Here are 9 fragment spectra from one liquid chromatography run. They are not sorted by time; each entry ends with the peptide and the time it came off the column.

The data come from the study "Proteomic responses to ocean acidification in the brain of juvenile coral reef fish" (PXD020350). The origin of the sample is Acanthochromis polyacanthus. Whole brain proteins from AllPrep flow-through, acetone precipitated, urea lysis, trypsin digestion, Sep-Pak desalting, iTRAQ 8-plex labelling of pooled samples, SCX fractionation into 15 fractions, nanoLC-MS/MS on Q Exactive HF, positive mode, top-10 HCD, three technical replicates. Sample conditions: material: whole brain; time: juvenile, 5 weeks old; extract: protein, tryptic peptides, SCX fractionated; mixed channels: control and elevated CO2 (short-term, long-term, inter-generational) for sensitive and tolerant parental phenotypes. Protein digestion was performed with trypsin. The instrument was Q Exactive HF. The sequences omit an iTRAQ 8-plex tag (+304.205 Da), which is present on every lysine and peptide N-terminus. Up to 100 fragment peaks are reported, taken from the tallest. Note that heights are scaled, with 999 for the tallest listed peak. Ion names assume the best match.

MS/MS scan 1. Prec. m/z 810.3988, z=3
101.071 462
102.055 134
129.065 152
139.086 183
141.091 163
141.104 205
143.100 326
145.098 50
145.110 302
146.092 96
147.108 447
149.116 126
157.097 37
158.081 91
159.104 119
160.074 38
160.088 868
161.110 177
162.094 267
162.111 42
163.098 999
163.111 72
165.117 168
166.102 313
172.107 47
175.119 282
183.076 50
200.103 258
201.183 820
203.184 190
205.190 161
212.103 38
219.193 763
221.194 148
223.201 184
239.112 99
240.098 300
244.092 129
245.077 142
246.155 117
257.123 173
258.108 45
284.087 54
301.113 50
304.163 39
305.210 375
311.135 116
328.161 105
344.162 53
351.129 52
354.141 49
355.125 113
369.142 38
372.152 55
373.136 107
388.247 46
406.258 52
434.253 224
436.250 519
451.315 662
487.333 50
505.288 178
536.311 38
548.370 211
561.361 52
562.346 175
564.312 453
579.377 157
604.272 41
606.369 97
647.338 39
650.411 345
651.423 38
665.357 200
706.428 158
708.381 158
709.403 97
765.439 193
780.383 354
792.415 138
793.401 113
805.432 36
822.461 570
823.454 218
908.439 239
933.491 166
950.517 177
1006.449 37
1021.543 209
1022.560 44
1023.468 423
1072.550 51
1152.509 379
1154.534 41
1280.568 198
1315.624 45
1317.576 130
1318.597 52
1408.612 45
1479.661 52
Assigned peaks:
451.315,y1 +K
579.377,y2 +Q
650.411,y3 +A
765.439,y4 +D
822.461,y5 +G
950.517,y6 +Q
1021.543,y7 +A
436.250,b1 +M
564.312,b2 +Q
665.357,b3 +T
780.383,b4 +D
908.439,b5 +Q
1023.468,b6 +D
1152.509,b7 +E
1280.568,b8 +Q
1408.612,b9 +Q
1479.661,b10 +A
561.361,y2-H2O
562.346,y2-NH3
805.432,y5-NH3
933.491,y6-NH3
647.338,b3-H2O
1006.449,b6-NH3
536.311,a2
244.092,int. GDA
257.123,int. AQG
301.113,int. QGD
328.161,int. QQA
355.125,int. QDE-H2O
372.152,int. AQGD
373.136,int. QDE
101.071,imm(Q)
102.055,imm(E)
305.210,cleaved tag
Proposed peptides:
1) MQTDQDEQQAQGDAQK, probability 0.99
Eluted at 13.7 min

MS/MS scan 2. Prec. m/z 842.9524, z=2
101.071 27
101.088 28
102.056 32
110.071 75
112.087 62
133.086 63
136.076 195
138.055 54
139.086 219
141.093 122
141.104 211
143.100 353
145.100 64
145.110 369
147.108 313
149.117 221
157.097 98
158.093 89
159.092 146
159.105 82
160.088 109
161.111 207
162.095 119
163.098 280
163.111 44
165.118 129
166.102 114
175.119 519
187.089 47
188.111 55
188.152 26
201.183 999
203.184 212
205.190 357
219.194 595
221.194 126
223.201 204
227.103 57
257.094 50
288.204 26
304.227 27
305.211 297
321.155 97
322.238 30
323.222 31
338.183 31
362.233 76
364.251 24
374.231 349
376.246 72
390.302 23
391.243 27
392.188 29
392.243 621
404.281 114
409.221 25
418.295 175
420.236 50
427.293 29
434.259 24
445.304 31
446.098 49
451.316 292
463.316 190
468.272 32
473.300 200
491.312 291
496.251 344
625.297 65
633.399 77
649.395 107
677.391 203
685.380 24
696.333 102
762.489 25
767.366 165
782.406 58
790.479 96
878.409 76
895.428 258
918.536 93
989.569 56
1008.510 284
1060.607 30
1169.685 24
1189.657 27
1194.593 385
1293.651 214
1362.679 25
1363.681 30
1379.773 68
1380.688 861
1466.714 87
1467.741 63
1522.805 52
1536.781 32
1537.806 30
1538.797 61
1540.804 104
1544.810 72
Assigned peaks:
175.119,y1 +R
338.183,y2 +Y
409.221,y3 +A
496.251,y4 +S
625.297,y5 +E
696.333,y6 +A
767.366,y7 +A
895.428,y8 +Q
1008.510,y9 +L
1194.593,y10 +W
1293.651,y11 +V
392.243,b1 +S
491.312,b2 +V
677.391,b3 +W
790.479,b4 +L
918.536,b5 +Q
989.569,b6 +A
1060.607,b7 +A
1189.657,b8 +E
158.093,y1-NH3
321.155,y2-NH3
392.188,y3-NH3
878.409,y8-NH3
473.300,b2-H2O
364.251,a1
463.316,a2
649.395,a3
101.071,imm(Q)
102.056,imm(E)
112.087,imm(R-NH3)
136.076,imm(Y)
159.092,imm(W)
305.211,cleaved tag
Proposed peptides:
1) SVWLQAAESAYR, probability 0.99
Eluted at 31.9 min

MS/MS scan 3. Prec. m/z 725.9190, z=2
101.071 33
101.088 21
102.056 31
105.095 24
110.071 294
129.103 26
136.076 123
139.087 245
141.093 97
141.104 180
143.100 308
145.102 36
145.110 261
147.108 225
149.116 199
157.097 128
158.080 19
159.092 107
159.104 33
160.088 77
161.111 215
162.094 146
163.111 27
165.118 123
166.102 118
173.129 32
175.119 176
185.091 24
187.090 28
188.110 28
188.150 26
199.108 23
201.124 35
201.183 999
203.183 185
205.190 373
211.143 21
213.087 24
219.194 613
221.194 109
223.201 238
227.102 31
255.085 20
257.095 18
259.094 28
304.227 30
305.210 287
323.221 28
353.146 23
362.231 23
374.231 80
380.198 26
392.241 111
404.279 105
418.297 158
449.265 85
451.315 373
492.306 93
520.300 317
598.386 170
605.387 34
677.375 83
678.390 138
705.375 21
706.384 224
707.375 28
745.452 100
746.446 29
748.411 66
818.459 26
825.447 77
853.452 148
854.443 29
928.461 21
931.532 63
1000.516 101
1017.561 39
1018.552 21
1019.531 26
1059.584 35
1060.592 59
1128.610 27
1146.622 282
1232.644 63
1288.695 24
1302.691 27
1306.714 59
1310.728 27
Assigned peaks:
451.315,y1 +K
598.386,y2 +F
745.452,y3 +F
931.532,y4 +W
1059.584,y6 +GA
392.241,b1 +S
449.265,b2 +G
520.300,b3 +A
706.384,b4 +W
853.452,b5 +F
1000.516,b6 +F
492.306,a3
159.092,imm(W)
305.210,cleaved tag
Proposed peptides:
1) SGAWFFK, probability 0.99
Eluted at 27.9 min

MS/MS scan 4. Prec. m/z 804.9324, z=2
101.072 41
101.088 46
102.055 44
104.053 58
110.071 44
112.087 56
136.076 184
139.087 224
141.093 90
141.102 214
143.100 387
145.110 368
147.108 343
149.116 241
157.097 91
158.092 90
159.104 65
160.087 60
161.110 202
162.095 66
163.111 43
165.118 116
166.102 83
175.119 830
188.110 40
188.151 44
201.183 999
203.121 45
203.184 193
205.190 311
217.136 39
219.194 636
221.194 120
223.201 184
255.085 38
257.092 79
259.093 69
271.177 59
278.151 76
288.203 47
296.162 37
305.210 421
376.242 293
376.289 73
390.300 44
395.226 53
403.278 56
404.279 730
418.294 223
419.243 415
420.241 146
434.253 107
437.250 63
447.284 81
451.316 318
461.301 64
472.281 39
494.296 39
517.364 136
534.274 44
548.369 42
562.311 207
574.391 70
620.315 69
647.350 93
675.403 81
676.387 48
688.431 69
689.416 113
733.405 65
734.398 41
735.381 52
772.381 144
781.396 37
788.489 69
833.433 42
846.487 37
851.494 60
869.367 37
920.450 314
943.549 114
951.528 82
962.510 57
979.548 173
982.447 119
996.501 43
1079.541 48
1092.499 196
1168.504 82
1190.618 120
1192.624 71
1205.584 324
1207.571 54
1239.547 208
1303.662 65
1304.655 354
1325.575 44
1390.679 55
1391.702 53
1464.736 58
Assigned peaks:
175.119,y1 +R
288.203,y2 +L
419.243,y3 +M
534.274,y4 +D
647.350,y5 +L
920.450,y8 +SGE
1092.499,y10 +GD
1205.584,y11 +L
404.279,b1 +V
517.364,b2 +L
574.391,b3 +G
689.416,b4 +D
962.510,b7 +SGE
1190.618,b9 +LD
158.092,y1-NH3
271.177,y2-NH3
1303.662,b10-H2O
376.289,a1
102.055,imm(E)
104.053,imm(M)
112.087,imm(R-NH3)
305.210,cleaved tag
Proposed peptides:
1) VLGDSGELDMLR, probability 0.99
Eluted at 31.4 min

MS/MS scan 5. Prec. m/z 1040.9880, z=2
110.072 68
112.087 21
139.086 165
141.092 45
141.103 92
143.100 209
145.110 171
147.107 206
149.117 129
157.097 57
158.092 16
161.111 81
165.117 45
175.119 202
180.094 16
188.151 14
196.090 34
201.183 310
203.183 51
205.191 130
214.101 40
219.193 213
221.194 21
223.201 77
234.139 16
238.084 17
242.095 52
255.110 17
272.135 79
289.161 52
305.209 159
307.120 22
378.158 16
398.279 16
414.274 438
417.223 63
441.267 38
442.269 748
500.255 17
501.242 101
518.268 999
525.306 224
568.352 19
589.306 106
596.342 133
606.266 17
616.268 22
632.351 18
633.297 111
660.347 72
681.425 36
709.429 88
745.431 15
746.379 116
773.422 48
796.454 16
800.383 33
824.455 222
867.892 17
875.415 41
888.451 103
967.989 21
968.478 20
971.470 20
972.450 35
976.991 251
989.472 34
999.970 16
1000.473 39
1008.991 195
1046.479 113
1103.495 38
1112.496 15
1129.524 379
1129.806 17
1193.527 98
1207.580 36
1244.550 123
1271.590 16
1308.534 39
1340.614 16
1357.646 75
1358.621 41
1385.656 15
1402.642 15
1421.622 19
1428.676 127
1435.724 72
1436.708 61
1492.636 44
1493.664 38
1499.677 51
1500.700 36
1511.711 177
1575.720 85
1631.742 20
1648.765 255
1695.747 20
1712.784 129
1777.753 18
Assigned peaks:
175.119,y1 +R
289.161,y2 +N
417.223,y3 +Q
518.268,y4 +T
633.297,y5 +D
746.379,y6 +I
875.415,y7 +E
989.472,y8 +N
1046.479,y9 +G
1193.527,y10 +M(ox)
1308.534,y11 +D
1421.622,y12 +L
442.269,b1 +H
589.306,b2 +M(ox)
660.347,b3 +A
773.422,b4 +L
888.451,b5 +D
158.092,y1-NH3
272.135,y2-NH3
500.255,y4-H2O
501.242,y4-NH3
616.268,y5-NH3
971.470,y8-H2O
972.450,y8-NH3
1129.524,y10-CH4SO
1244.550,y11-CH4SO
1428.676,y13-CH4SO
525.306,b2-CH4SO
596.342,b3-CH4SO
709.429,b4-CH4SO
824.455,b5-CH4SO
1271.590,b9-CH4SO
414.274,a1
632.351,a3
745.431,a4
1008.991,precursor-CH4SO++
110.072,imm(H)
112.087,imm(R-NH3)
Proposed peptides:
1) HM(ox)ALDM(ox)GNEIDTQNR, probability 0.99
Eluted at 12.1 min

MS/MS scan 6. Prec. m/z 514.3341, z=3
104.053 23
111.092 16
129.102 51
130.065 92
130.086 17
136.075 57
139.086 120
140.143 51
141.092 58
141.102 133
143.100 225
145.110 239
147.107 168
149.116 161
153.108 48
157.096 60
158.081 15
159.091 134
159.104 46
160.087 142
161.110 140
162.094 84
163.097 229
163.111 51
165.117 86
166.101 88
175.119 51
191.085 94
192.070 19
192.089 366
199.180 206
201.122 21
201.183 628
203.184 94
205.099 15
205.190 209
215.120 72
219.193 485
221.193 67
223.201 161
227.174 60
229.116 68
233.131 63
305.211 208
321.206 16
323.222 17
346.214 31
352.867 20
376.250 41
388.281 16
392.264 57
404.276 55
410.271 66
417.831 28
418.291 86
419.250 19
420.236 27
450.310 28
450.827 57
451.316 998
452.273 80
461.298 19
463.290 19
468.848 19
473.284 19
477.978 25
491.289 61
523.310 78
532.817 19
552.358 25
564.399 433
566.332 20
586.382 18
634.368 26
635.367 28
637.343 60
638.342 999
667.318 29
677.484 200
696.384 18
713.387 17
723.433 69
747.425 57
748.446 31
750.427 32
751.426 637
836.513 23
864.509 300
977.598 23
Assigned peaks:
451.316,y1 +K
564.399,y2 +I
677.484,y3 +L
638.342,b3 +FAD
751.426,b4 +L
864.509,b5 +I
977.598,b6 +L
723.433,a4
836.513,a5
305.211,cleaved tag
Proposed peptides:
1) FADLILIK, probability 0.99
Eluted at 37.1 min

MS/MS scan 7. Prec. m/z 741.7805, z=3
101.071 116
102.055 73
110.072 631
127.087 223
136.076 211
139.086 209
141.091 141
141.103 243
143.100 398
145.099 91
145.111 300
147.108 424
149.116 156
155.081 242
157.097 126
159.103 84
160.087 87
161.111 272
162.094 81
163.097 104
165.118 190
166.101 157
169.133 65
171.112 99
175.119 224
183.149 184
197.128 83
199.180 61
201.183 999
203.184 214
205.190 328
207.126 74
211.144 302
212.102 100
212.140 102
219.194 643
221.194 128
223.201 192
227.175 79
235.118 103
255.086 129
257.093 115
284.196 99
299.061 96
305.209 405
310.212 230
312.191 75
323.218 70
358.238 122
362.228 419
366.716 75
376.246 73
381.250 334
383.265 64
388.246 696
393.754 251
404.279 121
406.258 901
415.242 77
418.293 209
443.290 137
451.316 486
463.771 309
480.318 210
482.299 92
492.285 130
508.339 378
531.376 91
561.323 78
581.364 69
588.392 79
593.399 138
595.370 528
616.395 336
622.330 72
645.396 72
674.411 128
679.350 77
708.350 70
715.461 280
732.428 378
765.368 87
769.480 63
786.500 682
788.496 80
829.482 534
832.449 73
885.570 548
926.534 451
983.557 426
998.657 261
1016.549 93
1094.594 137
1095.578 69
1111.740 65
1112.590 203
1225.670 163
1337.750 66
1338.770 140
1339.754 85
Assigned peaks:
451.316,y1 +K
508.339,y2 +G
595.370,y3 +S
732.428,y4 +H
366.716,y4++
829.482,y5 +P
415.242,y5++
926.534,y6 +P
463.771,y6++
983.557,y7 +G
492.285,y7++
1112.590,y8 +E
1225.670,y9 +L
1338.770,y10 +L
406.258,b1 +T
616.395,b3 +PL
715.461,b4 +V
786.500,b5 +A
885.570,b6 +V
998.657,b7 +L
1111.740,b8 +L
1094.594,y8-H2O
1095.578,y8-NH3
588.392,a3
284.196,int. LVA
310.212,int. PLV
381.250,int. PLVA
383.265,int. LVAV
480.318,int. PLVAV
593.399,int. PLVAVL
102.055,imm(E)
110.072,imm(H)
305.209,cleaved tag
Proposed peptides:
1) TPLVAVLLEGPPHSGK, probability 0.99
Eluted at 32.4 min

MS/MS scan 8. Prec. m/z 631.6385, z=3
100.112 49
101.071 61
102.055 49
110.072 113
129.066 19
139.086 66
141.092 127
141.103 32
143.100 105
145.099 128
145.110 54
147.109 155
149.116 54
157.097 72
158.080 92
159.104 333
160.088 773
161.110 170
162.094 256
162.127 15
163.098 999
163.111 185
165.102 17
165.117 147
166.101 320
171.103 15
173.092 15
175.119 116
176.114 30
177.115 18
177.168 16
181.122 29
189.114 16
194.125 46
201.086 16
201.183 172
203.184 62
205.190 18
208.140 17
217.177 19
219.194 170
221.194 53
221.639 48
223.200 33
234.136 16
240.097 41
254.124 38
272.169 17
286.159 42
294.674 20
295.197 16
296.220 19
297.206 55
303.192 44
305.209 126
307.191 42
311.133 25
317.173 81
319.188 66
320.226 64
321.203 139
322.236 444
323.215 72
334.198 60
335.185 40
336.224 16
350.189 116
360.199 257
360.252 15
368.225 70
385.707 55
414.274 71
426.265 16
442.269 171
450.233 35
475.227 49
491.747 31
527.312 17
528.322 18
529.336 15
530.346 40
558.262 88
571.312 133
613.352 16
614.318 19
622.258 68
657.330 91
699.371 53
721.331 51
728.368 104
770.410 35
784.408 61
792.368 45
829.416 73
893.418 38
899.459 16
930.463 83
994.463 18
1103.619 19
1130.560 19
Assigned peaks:
175.119,y1 +R
360.199,y3 +GQ
475.227,y4 +D
622.258,y5 +M(ox)
721.331,y6 +V
792.368,y7 +A
893.418,y8 +T
994.463,y9 +T
442.269,b1 +H
221.639,b1++
571.312,b2 +E
286.159,b2++
699.371,b3 +Q
350.189,b3++
770.410,b4 +A
385.707,b4++
899.459,b5 +E
450.233,b5++
558.262,y5-CH4SO
657.330,y6-CH4SO
728.368,y7-CH4SO
829.416,y8-CH4SO
930.463,y9-CH4SO
491.747,b6-H2O++
414.274,a1
101.071,imm(Q)
102.055,imm(E)
110.072,imm(H)
Proposed peptides:
1) HEQAETTAVM(ox)DGQR, probability 0.99
Eluted at 7.9 min

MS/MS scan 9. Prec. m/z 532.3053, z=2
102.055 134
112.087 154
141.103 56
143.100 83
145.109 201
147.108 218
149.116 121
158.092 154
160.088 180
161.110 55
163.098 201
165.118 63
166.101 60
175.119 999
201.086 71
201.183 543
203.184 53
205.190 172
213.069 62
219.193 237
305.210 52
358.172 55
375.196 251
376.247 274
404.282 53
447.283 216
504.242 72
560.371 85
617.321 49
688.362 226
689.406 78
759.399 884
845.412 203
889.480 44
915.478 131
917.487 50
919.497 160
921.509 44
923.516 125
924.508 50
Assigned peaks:
175.119,y1 +R
375.196,y3 +AE
504.242,y4 +E
617.321,y5 +L
688.362,y6 +A
376.247,b1 +A
447.283,b2 +A
560.371,b3 +L
689.406,b4 +E
889.480,b6 +AE
158.092,y1-NH3
358.172,y3-NH3
102.055,imm(E)
112.087,imm(R-NH3)
305.210,cleaved tag
Proposed peptides:
1) AALEAER, probability 0.99
Eluted at 11.9 min